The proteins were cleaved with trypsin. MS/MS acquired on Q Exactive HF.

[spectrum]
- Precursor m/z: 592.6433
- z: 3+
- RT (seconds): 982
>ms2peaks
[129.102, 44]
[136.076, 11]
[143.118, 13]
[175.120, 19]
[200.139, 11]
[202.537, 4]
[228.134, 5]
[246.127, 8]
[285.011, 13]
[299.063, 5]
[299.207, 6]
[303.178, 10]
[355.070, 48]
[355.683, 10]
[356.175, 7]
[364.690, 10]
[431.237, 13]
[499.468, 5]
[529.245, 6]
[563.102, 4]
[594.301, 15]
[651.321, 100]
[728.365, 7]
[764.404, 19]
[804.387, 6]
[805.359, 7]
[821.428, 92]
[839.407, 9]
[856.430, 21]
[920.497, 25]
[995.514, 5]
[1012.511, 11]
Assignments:
- y(1) +R, 175.120
- y(2) +Q, 303.178
- y(3) +Q, 431.237
- y(4) +Y, 594.301
- y(5) +G, 651.321
- y(6) +L, 764.404
- y(7) +G, 821.428
- y(8) +V, 920.497
- b(2) +AK, 200.139
- b(3) +V, 299.207
- b(7), 728.365
- b(7)^2, 364.690
- b(8) +Q, 856.430
- b(10) +VG, 1012.511
- b(7)-18^2, 355.683
- b(7)-17^2, 356.175
- b(8)-17, 839.407
- int(QV), 228.134
- imm(Y), 136.076
What it could be:
- AKVNNNSQVGLGYQQR	0.99
Modifications: none; Molecular formula: C74H122N26O25; Monoisotopic mass: 1774.9074 Da; Mass error: +0.4 ppm; Backbone bonds with an ion: 11 of 15; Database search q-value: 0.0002; Residues whose order the peaks leave open: A1-K2, N4-S7